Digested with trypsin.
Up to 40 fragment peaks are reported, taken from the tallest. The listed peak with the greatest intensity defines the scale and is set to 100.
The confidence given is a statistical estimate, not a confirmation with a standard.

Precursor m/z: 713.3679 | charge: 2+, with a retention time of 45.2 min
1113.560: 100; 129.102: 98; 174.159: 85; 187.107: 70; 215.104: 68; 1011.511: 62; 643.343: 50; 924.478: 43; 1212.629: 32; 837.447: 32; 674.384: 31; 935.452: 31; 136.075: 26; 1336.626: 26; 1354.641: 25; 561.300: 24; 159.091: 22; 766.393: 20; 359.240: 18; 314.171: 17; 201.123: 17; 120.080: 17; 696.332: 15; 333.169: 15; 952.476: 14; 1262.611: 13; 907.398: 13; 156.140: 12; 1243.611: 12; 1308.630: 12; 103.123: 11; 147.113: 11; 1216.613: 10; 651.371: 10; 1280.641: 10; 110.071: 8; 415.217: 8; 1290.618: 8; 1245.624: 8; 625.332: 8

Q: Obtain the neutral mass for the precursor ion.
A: The value is 1424.721 Da, the product of (m/z − 1.00728) and 2.

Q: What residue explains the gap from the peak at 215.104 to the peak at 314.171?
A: The match is valine (V): gap 99.067, residue mass 99.068.

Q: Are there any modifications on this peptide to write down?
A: None to report.

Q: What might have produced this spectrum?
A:
- DVVTSSYISDALR [high, 99%]

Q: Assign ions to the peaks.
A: immonium Y 136.075, a2 187.107, b2 215.104, b3 314.171, y3 359.240, b4 415.217, y5 561.300, y6 674.384, y7 837.447, y8 924.478, y9 1011.511